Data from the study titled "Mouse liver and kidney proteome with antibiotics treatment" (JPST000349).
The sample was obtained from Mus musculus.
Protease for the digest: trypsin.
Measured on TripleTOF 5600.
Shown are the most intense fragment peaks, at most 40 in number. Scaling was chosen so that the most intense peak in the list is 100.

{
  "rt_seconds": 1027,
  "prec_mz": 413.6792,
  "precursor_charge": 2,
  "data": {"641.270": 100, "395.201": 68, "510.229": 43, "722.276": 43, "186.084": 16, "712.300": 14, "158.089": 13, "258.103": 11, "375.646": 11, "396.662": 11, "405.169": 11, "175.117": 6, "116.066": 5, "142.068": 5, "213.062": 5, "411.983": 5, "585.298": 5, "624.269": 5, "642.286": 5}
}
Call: NAMDGYR
Est. probability: 99%
Chemical formula: C33H51N11O12S
Theoretical neutral mass: 825.3439 Da
Precursor mass error: -0.1 ppm
Intensity explained: 70%
Bonds covered: 5 of 6
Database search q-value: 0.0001
Protein: Phospholipid-transporting ATPase 11C (Atp11c, Q9QZW0)
Location: 588-594
Taxon: Mus musculus
Measured neutral mass: 825.344 Da
Peak annotations: a2 = 158.089; y1 = 175.117; b2 = 186.084; y3 = 395.201; parent-NH3(2+) = 405.169; y4 = 510.229; y5 = 641.270; y6 = 712.300